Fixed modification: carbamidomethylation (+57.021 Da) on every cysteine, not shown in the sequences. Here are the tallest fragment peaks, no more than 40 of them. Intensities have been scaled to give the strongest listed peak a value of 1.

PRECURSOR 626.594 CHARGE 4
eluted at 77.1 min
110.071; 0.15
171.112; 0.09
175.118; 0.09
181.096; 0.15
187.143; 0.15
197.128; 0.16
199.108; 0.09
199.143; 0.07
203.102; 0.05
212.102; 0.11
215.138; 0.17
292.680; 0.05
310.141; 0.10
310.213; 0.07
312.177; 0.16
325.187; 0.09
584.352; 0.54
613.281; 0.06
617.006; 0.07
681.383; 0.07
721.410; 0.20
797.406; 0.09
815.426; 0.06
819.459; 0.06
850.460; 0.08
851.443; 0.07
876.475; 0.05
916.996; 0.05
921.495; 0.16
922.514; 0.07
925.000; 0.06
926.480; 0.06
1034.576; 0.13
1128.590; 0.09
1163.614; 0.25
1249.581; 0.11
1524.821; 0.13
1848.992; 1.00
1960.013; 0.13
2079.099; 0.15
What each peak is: 175.118 = y1 +R | 584.352 = y5 | 292.680 = y5²⁺ | 721.410 = y6 +H | 850.460 = y7 +E | 921.495 = y8 +A | 1034.576 = y9 +L | 1163.614 = y10 +E | 681.383 = y11²⁺ +K(+70.04) | 1524.821 = y12 +Y | 819.459 = y13²⁺ +L | 876.475 = y14²⁺ +N | 1848.992 = y15 +P | 925.000 = y15²⁺ | 617.006 = y15³⁺ | 2079.099 = y17 +TE | 215.138 = b2 +LT | 1960.013 = y16-H2O | 197.128 = b2-H2O | 310.213 = b3-H2O | 187.143 = a2 | 171.112 = PT-CO internal | 181.096 = PT-H2O internal | 199.108 = PT internal | 199.143 = VV internal | 212.102 = PN internal | 325.187 = PNL internal | 815.426 = PNLYK(+70.04)E internal | 110.071 = imm(H)
Sequence: LTIPTEPNLYK(+70.04)ELAEHPNVVR (confidence 90%)
Mods: butyrylation on K11
Share of listed intensity explained: 83%
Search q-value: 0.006
Source protein: Fructose-bisphosphate aldolase class 1 (fda, P67472)
Position in protein: 213-233
Protein's organism: Staphylococcus aureus
Precursor neutral mass: 2502.347 Da
Residues the ladder does not order: L1-T2, I3-P4, T5-E6, P17-V20

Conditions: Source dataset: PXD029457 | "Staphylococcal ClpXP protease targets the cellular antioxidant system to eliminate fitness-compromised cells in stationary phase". The sample originates from Staphylococcus aureus. Cleavage enzyme: trypsin. Recorded on Orbitrap Fusion Lumos.